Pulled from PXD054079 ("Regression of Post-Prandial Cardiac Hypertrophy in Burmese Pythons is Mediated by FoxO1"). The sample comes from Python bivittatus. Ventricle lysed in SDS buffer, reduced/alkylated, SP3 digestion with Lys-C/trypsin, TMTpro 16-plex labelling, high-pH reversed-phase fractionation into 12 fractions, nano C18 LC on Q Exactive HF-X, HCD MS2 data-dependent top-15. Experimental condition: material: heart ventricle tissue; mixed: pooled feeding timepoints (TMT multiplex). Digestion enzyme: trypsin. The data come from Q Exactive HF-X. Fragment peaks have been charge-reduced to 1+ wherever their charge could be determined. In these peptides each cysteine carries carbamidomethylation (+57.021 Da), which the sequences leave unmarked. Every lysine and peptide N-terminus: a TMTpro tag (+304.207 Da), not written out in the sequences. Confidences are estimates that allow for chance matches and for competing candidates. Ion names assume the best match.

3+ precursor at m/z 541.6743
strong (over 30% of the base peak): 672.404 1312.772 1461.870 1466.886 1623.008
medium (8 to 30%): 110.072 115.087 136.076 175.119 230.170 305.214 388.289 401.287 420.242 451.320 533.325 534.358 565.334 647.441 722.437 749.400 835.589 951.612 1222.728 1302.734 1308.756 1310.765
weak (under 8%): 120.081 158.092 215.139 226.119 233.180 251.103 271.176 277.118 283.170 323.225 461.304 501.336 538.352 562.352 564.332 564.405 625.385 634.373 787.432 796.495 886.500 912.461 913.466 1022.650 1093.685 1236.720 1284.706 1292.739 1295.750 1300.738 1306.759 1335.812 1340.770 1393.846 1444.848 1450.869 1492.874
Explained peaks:
m/z 175.12: y1
m/z 401.29: y3
m/z 672.40: y6
m/z 787.43: y7
m/z 886.50: y8
m/z 951.61: b3
m/z 1022.65: b4
m/z 1093.69: b5
m/z 1222.73: b6
m/z 1335.81: b7
m/z 158.09: y1-NH3
m/z 271.18: y2-NH3
m/z 1623.01: p
m/z 305.21: intact tag
Leading candidate: KVDAAELLR (very strong)
Elemental formula: C60[13C]14H129N15[15N]4O20
Monoisotopic mass: 1622.0012 Da
Precursor mass error: -0.1 ppm
Intensity explained: 28%
Bond coverage: 8 of 8
From protein: Nuclear pore complex protein Nup160 (NUP160, A0A9F2WG08)
Position in protein: 1298-1306
Organism: Python bivittatus
Measured neutral mass: 1622.001 Da
Stretches of unproven order: none